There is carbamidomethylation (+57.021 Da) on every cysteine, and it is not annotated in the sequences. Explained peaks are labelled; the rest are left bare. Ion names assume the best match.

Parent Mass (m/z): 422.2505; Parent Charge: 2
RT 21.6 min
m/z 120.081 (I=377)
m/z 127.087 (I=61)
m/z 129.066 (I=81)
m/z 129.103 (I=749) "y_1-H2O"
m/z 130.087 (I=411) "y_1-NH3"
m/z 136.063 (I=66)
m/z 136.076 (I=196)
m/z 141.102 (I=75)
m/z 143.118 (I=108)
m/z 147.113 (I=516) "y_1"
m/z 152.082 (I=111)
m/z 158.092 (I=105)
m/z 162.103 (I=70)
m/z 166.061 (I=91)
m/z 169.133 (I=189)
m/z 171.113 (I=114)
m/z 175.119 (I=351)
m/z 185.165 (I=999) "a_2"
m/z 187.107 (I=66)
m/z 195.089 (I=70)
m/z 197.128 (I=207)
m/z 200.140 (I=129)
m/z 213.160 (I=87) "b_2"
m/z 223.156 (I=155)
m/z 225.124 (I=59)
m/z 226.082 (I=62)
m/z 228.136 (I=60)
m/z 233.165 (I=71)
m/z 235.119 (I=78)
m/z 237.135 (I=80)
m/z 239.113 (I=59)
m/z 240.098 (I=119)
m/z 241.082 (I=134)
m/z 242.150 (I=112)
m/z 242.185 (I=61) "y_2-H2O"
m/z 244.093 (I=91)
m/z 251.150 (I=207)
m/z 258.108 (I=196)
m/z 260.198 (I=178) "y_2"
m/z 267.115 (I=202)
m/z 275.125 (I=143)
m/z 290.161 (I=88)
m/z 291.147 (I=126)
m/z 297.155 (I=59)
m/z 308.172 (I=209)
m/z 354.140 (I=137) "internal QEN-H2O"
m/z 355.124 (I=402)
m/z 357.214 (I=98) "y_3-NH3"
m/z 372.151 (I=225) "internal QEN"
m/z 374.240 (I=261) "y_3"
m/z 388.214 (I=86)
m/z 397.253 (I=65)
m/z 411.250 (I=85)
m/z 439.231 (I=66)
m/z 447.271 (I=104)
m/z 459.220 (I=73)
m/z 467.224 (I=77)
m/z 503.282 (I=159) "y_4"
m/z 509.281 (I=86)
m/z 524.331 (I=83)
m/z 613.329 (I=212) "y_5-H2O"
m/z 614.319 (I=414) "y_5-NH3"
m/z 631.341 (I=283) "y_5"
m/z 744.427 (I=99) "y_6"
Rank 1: VIQENLK - 99%
PTMs: none; Molecular formula: C37H66N10O12; Monoisotopic mass: 842.4862 Da; Matched intensity: 45%; Source protein: ATP-dependent Clp protease ATP-binding subunit (clpA, B4EV83); Location: 711-717; Measured neutral mass: 842.486 Da

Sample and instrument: Species in the dataset: Candida albicans and Proteus mirabilis HI4320. The sample: strain: HI4320; medium: KBM cell culture medium; treatment: none (unconditioned medium); time: 5 h. Digestion enzyme: trypsin. Instrument used: Q Exactive HF.